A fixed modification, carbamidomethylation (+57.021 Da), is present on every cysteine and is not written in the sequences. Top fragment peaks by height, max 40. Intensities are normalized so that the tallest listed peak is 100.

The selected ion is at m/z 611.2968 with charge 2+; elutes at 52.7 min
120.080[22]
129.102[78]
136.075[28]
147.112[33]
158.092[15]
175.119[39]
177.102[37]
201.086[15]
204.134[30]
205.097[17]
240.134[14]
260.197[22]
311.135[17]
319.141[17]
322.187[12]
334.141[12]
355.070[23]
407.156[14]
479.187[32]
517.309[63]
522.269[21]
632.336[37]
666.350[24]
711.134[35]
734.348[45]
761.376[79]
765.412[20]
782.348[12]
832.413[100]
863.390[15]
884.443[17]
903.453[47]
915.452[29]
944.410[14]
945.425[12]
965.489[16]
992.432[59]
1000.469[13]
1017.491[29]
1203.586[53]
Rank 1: GFNAAEDGTALR
Estimated confidence: 99%
Other candidates: none close
Chemical formula: C51H80N16O19; Mass error: +0.4 ppm; Intensity explained: 43%; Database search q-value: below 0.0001; Observed mass: 1220.579 Da
Identified fragments:
mz,ion
120.08,imm F
158.09,y1-NH3
175.12,y1
177.10,a2
201.09,int. AE
205.10,b2
319.14,b3
517.31,y5
632.34,y6
761.38,y7
832.41,y8
903.45,y9
1000.47,y10-NH3
1017.49,y10

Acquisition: Recorded for this sample: organism: Cuerna striata; material: spermatostyles (pooled from several males); extract: SDS-PAGE gel slice, in-gel tryptic digest; fraction: gel slice 2. Proteins were proteolysed with trypsin. Which instrument? Orbitrap Fusion Lumos.